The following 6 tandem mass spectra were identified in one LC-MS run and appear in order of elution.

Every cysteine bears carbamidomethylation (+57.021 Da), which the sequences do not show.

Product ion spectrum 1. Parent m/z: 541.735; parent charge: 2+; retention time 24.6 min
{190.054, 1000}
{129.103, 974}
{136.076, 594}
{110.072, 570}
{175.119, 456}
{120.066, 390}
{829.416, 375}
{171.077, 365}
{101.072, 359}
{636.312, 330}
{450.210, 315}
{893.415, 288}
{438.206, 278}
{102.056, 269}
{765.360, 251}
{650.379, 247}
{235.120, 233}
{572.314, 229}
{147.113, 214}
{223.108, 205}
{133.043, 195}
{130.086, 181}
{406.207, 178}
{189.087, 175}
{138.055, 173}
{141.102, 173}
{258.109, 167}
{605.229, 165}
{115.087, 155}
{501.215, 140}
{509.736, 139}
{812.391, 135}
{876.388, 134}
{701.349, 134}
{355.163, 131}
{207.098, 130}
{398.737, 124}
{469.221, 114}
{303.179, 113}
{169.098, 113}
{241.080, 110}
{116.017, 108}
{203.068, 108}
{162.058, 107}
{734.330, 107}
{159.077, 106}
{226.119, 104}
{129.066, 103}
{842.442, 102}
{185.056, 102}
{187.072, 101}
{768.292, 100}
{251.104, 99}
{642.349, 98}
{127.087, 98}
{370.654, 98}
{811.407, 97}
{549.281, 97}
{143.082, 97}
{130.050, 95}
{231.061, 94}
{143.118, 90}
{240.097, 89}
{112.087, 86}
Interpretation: [Acetyl]-M[Oxidation]QESVM[Oxidation]QR
Posterior probability: 99%
Runners-up: nothing close
Monoisotopic mass: 1081.4532 Da | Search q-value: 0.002
Ions assigned:
immonium Q	101.072
immonium E	102.056
immonium R-17	112.087
a1	162.058
y1	175.119
b1	190.054
y2	303.179
y7-18^2	438.206
y3	450.210
prec-64^2	509.736
y4	549.281
y5-64	572.314
y5	636.312
y6	765.360
y7-64	829.416
y7-17	876.388
y7	893.415

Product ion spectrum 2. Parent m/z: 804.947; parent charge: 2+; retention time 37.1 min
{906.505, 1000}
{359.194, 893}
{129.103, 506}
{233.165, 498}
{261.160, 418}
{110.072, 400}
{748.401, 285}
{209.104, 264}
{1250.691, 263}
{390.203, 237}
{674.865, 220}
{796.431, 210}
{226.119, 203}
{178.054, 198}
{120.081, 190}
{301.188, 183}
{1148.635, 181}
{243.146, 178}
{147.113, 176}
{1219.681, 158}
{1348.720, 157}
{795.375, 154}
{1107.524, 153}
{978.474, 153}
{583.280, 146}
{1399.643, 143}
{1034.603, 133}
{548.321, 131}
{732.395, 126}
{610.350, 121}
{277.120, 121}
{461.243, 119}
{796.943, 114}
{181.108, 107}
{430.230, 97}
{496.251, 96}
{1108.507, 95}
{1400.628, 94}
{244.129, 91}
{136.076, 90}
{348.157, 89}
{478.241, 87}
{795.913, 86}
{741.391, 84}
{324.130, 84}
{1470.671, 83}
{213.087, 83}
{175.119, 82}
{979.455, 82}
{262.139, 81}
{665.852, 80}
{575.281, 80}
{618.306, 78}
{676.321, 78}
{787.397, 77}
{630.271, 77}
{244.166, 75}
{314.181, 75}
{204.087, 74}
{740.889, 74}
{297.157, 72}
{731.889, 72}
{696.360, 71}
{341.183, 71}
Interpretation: IFEANKPLLSHPDK
Posterior probability: 99%
Runners-up: nothing close
Monoisotopic mass: 1607.8671 Da | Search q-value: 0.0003
Ions assigned:
immonium H	110.072
immonium F	120.081
y1-18	129.103
y1	147.113
int PD	213.087
a2	233.165
b2-18	243.146
y2-18	244.129
b2	261.160
y2	262.139
int FE	277.120
int ANK	314.181
y3-18	341.183
int FEA	348.157
y3	359.194
b3	390.203
b4	461.243
y4-18	478.241
y4	496.251
b10-18^2	548.321
b5	575.281
y5	583.280
y11^2	610.350
b12-17^2	665.852
y12^2	674.865
y6	696.360
b13^2	731.889
b13^2 isotope	732.395
y13^2	748.401
prec-17^2	796.431
y8	906.505
y9	1034.603
y10	1148.635
y11	1219.681
b11	1250.691
y12	1348.720

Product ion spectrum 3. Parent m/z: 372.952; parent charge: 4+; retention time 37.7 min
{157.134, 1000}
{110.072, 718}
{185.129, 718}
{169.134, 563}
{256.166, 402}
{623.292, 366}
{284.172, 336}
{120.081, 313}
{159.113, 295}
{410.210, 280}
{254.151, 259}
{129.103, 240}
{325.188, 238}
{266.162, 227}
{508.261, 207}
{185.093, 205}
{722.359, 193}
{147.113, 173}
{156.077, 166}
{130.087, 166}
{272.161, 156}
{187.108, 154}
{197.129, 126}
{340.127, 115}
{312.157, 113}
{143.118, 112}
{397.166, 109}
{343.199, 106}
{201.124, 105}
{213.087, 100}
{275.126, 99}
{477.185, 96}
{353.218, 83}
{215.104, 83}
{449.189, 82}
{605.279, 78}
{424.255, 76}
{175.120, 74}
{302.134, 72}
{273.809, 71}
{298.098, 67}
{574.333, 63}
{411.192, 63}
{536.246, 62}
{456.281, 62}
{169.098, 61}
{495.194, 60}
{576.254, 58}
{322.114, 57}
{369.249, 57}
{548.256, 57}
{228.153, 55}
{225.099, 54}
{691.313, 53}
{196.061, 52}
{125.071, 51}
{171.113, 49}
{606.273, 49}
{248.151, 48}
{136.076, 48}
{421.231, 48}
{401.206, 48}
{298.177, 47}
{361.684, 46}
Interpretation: AIALSVDPVDSHHK
Posterior probability: 99%
Runners-up: nothing close
Monoisotopic mass: 1487.7732 Da | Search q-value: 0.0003
Ions assigned:
immonium H	110.072
y1-18	129.103
y1-17	130.087
y1	147.113
a2	157.134
int SV-28	159.113
int SV-18	169.098
int PV-28	169.134
int DP-28	185.093
b2	185.129
int SV	187.108
int PV	197.129
int LS	201.124
int DP	213.087
int VD	215.104
int SH	225.099
int ALS-18	254.151
b3	256.166
y2-18	266.162
int ALS	272.161
y7^3	273.809
int HH	275.126
y2	284.172
int SVD	302.134
int VDP	312.157
int DSH-18	322.114
int DSH	340.127
y6^2	361.684
b4	369.249
y7-18^2	401.206
y7^2	410.210
y3	421.231
b5	456.281
int DSHH	477.185
y4	508.261
int PVDSH	536.246
y5-18	605.279
y5	623.292
y6	722.359

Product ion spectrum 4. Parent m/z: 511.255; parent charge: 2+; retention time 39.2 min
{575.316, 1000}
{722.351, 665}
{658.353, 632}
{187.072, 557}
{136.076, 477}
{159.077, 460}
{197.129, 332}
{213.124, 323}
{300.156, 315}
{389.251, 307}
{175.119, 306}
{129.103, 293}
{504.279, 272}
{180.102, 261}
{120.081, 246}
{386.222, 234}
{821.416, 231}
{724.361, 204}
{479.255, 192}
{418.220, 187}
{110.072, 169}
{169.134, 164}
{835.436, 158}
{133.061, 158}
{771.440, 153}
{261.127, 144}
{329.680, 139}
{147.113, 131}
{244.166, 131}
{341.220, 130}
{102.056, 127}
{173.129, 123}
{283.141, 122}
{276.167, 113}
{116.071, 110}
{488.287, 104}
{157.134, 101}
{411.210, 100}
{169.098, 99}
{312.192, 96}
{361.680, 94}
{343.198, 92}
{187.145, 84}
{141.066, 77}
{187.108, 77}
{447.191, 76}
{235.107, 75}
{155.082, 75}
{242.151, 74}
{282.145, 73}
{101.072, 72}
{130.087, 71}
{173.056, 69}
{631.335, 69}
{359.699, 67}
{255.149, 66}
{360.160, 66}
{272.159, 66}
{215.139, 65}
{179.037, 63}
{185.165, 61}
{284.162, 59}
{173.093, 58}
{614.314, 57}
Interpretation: DALM[Oxidation]ADITR
Posterior probability: 99%
Runners-up: nothing close
Monoisotopic mass: 1020.4910 Da | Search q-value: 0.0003
Ions assigned:
a2	159.077
y1	175.119
b2	187.072
a3	272.159
y2	276.167
b3-18	282.145
b3	300.156
y6-64^2	329.680
y6^2	361.680
y7-64^2	386.222
y3	389.251
y7^2	418.220
b4	447.191
prec-64^2	479.255
y4	504.279
y5	575.316
y6-64	658.353
y6	722.351
y7-64	771.440
y7	835.436

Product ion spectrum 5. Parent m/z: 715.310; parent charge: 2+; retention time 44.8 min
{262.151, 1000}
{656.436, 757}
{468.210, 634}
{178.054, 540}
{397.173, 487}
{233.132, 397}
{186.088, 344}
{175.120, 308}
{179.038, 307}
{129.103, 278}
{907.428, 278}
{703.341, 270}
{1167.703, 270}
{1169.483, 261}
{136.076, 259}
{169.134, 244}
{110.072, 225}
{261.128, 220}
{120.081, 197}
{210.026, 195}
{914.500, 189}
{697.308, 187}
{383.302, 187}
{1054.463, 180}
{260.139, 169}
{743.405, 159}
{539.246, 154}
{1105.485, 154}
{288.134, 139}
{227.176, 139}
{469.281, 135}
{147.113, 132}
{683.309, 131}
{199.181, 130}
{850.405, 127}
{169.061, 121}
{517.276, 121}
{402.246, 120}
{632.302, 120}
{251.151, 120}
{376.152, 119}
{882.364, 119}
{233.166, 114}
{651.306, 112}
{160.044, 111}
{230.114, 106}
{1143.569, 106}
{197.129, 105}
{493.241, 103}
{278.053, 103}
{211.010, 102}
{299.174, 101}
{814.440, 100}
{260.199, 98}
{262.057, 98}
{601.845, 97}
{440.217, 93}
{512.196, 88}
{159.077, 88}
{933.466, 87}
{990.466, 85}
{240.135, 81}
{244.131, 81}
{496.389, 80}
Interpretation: M[Oxidation]LDM[Oxidation]GFADDVQR
Posterior probability: 99%
Runners-up: nothing close
Monoisotopic mass: 1428.6014 Da | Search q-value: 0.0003
Ions assigned:
immonium F	120.081
y1	175.120
b2-64	197.129
a2	233.132
b2	261.128
b3	376.152
y3	402.246
y4	517.276
y5	632.302
prec-64^2	683.309
y6	703.341
y7	850.405
y8	907.428
y9-64	990.466
y9	1054.463
y10	1169.483

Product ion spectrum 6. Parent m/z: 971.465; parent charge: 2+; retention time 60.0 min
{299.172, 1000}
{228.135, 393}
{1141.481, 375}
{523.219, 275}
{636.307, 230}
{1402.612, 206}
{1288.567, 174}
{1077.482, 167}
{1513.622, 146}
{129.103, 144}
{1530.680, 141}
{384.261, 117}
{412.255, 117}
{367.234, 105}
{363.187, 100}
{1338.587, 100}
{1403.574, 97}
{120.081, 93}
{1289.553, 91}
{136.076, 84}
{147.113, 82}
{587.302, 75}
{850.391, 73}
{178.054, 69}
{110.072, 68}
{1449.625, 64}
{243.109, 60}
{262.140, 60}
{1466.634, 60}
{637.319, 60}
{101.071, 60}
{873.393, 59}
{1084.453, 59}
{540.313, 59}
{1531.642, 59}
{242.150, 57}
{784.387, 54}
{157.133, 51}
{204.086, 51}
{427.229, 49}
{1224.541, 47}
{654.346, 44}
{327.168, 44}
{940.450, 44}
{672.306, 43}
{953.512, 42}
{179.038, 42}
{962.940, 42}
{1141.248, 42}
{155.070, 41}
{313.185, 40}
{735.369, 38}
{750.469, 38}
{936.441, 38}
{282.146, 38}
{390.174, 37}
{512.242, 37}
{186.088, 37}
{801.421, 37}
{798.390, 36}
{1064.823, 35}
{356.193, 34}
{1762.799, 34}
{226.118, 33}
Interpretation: LNAIQNFGSM[Oxidation]DVLCTDK
Posterior probability: 99%
Runners-up: nothing close
Monoisotopic mass: 1940.8972 Da | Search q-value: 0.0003
Ions assigned:
immonium Q	101.071
immonium F	120.081
y1-18	129.103
y1	147.113
int NA	186.088
b2	228.135
int IQ	242.150
int QN	243.109
y2	262.140
b3-17	282.146
b3	299.172
int AIQ	313.185
int IQN	356.193
y3	363.187
a4	384.261
int QNF	390.174
b4	412.255
int NAIQ	427.229
y4	523.219
b5	540.313
y5	636.307
b6-17	637.319
b6	654.346
y6	735.369
b7-17	784.387
b7	801.421
y7	850.391
prec-17^2	962.940
y10-64	1077.482
y9	1084.453
y10	1141.481
y11	1288.567
y12	1402.612
y13-17	1513.622
y13	1530.680

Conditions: The protease here was trypsin. Data were collected with HCD fragmentation on Q Exactive.